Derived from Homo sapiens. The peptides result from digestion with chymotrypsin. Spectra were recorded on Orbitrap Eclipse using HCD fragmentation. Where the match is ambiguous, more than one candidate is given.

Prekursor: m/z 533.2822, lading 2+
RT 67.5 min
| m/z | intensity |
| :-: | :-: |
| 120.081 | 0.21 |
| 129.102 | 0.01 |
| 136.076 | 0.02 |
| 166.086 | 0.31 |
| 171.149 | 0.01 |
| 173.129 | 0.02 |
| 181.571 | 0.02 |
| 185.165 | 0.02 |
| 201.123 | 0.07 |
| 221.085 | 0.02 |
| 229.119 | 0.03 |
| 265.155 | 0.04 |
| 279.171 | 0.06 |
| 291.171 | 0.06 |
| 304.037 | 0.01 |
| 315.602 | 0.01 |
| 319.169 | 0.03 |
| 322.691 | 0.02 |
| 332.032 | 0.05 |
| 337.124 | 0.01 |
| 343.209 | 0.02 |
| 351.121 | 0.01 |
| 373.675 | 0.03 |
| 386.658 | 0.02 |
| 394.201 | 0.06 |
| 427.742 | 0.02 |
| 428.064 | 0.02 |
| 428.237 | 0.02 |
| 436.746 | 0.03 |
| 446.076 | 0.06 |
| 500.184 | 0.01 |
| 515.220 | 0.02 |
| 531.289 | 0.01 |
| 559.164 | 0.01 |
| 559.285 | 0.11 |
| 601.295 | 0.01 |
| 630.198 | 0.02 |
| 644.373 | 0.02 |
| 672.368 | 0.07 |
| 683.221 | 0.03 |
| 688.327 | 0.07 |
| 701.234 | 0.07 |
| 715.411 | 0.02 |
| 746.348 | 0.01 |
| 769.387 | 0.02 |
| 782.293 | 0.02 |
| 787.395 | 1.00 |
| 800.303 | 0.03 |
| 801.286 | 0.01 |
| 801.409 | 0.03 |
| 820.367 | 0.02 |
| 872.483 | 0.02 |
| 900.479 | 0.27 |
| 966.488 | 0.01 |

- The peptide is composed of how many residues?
  9 residues.

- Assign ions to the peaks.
  imm(F) = 120.08, y1+ = 166.09, ID-CO internal = 201.12, ID internal = 229.12, y2+ = 279.17, b3+ = 343.21, y3+ = 394.20, a5+ = 531.29, b5+ = 559.29, a6+ = 644.37, b6+ = 672.37, b7-H2O+ = 769.39, b7+ = 787.40, a8+ = 872.48, b8+ = 900.48, y8+ = 966.49

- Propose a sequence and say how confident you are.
  VSRSEIDLF, 0.99